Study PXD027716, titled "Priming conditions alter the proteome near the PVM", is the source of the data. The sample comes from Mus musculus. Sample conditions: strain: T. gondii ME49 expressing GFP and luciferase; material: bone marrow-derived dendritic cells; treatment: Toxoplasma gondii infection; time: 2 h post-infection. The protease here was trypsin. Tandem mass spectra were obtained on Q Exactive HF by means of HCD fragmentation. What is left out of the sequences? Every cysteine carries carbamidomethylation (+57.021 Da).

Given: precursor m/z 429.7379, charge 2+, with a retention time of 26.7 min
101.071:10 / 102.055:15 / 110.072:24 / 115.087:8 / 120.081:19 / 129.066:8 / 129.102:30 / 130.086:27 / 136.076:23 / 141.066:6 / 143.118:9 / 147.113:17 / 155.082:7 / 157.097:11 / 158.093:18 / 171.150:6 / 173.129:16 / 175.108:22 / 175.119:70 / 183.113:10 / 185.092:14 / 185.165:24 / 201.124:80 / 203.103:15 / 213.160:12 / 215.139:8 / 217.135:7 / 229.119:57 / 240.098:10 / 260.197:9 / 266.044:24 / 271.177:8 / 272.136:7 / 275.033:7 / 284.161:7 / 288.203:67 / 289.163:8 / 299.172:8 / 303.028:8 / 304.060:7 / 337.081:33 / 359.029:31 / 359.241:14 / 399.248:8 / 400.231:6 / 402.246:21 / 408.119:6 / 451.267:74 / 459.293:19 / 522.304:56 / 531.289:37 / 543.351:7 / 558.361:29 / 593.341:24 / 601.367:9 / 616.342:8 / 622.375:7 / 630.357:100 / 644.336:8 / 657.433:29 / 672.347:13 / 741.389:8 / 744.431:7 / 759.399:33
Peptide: VEVEINR
Certainty: firm
Modifications: none
Molecular formula: C36H63N11O13
Precursor mass error: +0.7 ppm
Matched intensity: 34%
Bond coverage: 6 of 6
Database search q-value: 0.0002
Organism: Mus musculus
Precursor neutral mass: 857.461 Da
Order not shown by the fragments: none
Interpreted peaks: Imm-E 102.055, y1-NH3 158.093, y1 175.119, a2 201.124, b2 229.119, y2-NH3 272.136, y2 289.163, y3 402.246, y4 531.289, y5 630.357, y6-H2O 741.389, y6 759.399